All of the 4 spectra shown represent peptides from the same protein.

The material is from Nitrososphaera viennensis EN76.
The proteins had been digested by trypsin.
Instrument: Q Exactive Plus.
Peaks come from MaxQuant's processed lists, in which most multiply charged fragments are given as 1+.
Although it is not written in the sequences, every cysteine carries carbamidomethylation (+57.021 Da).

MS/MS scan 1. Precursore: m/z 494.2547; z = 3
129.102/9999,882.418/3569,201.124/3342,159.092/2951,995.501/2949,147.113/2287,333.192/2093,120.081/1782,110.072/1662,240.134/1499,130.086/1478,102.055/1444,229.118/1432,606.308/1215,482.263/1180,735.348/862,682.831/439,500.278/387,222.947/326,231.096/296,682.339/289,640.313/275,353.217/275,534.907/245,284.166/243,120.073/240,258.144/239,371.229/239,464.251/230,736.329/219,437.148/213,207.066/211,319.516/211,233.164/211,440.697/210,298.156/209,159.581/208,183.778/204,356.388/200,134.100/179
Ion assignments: 147.11 -> y1 +K; 333.19 -> y2 +W; 606.31 -> y4 +CL; 735.35 -> y5 +E; 882.42 -> y6 +F; 995.50 -> y7 +L; 229.12 -> b2 +VE; 129.10 -> y1-18; 130.09 -> y1-17; 682.34 -> y10-18^2; 682.83 -> y10-17^2; 201.12 -> a2; 240.13 -> internal-EK-18; 258.14 -> internal-EK; 353.22 -> internal-EKL-18; 371.23 -> internal-EKL; 437.15 -> internal-FEC; 102.06 -> E immonium; 120.08 -> F immonium; 159.09 -> W immonium
Peptide: VEEKLFECLWK, probability 99%

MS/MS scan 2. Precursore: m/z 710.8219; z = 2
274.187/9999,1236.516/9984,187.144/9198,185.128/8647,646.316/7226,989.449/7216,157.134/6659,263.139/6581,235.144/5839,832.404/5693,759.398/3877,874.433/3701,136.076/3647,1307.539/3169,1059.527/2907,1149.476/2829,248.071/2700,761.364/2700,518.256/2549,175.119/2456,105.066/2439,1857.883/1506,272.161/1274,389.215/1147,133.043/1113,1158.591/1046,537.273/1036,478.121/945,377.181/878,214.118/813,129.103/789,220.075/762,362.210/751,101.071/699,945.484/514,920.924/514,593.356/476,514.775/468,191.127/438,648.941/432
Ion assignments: 175.12 -> y1 +R; 274.19 -> y2 +V; 389.22 -> y3 +D; 518.26 -> y4 +E; 646.32 -> y5 +Q; 759.40 -> y6 +I; 874.43 -> y7 +D; 989.45 -> y8 +D; 1149.48 -> y9 +C; 1236.52 -> y10 +S; 185.13 -> b2 +IA; 272.16 -> b3 +S; 157.13 -> a2; 220.08 -> internal-SC-28; 248.07 -> internal-SC; 478.12 -> internal-SCDD; 101.07 -> Q immonium; 133.04 -> C(cam) immonium
Peptide: IASCDDIQEDVR, probability 99%

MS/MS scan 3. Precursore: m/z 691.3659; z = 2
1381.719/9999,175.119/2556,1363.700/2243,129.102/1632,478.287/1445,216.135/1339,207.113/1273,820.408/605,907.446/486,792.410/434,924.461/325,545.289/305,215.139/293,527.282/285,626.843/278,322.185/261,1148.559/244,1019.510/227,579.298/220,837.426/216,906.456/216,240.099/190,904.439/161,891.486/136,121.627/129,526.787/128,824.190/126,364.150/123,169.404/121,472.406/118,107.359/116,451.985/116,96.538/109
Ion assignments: 175.12 -> y1 +R; 478.29 -> y3 +FR; 837.43 -> y6 +PFD; 924.46 -> y7 +S; 526.79 -> y8^2 +K; 626.84 -> y10^2 +LS; 545.29 -> b5; 904.44 -> b8 +PFD; 820.41 -> y6-17; 906.46 -> y7-18; 907.45 -> y7-17; 527.28 -> b5-18; 215.14 -> a2; 1381.72 -> precursor
Peptide: ELSKSPFDFRR, probability 99%

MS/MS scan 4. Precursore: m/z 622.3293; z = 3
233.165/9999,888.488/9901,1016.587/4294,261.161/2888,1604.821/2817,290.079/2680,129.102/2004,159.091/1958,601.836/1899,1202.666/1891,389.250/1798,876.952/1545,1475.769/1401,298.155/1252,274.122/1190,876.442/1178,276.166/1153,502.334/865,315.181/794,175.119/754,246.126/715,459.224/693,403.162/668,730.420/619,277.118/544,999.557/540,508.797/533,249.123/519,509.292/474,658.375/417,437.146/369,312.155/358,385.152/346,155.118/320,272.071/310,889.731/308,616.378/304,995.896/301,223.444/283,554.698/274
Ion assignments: 175.12 -> y1 +R; 276.17 -> y2 +T; 389.25 -> y3 +I; 502.33 -> y4 +L; 616.38 -> y5 +N; 730.42 -> y6 +N; 888.49 -> y8 +GT; 1016.59 -> y9 +K; 508.80 -> y9^2; 1202.67 -> y10 +W; 601.84 -> y10^2; 658.38 -> y11^2 +L; 1475.77 -> y12 +C; 1604.82 -> y13 +E; 876.44 -> y14^2 +F; 261.16 -> b2 +LF; 999.56 -> y9-17; 233.17 -> a2; 246.13 -> internal-CL-28; 249.12 -> internal-FE-28; 272.07 -> internal-EC-18; 274.12 -> internal-CL; 277.12 -> internal-FE; 290.08 -> internal-EC; 315.18 -> internal-WK; 385.15 -> internal-ECL-18; 403.16 -> internal-ECL; 437.15 -> internal-FEC; 159.09 -> W immonium
Peptide: LFECLWKGTNNLITR, probability 99%

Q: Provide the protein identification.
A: Putative CPISPR-associated protein Cas7 (cas7-1, A0A060HS64).

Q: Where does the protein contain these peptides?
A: VEEKLFECLWK (202-212), LFECLWKGTNNLITR (206-220), ELSKSPFDFRR (259-269), IASCDDIQEDVR (286-297).

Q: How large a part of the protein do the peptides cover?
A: Sequence coverage: 42/313 residues, 13%.